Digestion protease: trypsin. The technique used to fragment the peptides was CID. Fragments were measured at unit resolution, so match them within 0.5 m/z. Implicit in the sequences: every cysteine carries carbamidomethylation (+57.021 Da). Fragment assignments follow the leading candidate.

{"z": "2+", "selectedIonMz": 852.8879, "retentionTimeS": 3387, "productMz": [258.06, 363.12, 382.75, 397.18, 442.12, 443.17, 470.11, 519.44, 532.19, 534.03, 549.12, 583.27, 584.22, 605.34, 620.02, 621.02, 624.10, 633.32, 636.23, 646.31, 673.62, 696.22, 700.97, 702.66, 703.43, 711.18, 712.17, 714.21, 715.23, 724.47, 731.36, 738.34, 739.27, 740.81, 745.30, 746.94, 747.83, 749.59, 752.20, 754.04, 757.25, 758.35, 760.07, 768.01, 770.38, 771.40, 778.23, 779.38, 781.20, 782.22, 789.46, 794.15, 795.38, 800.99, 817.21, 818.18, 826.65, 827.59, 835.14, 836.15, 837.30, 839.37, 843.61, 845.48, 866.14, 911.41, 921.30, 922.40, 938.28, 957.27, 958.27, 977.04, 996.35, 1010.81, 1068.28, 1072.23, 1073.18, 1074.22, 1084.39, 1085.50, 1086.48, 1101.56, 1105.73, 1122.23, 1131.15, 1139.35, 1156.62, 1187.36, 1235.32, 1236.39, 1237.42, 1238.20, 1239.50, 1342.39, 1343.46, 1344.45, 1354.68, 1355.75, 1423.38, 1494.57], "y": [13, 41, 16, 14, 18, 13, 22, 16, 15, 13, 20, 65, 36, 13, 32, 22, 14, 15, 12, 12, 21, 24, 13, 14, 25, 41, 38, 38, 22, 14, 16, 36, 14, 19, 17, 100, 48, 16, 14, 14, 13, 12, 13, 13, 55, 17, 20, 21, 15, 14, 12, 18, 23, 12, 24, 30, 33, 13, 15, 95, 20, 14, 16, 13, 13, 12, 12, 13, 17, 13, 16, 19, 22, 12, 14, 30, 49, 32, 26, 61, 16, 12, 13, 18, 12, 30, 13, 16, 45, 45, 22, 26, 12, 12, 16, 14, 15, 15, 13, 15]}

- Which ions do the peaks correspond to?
  363.12 y3 | 583.27 y5 | 714.21 y6 | 957.27 y8 | 1072.23 y9 | 1235.32 y10 | 711.18 y11(2+) | 746.94 y12(2+) | 470.11 b4 | 633.32 b5 | 1122.23 b9 | 1342.39 b11 | 258.06 y2-18 | 696.22 y6-18 | 442.12 a4 | 605.34 a5 | 715.23 y6+i

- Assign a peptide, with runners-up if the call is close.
  LVAWYDNEMGYSTR
Est. probability: 99%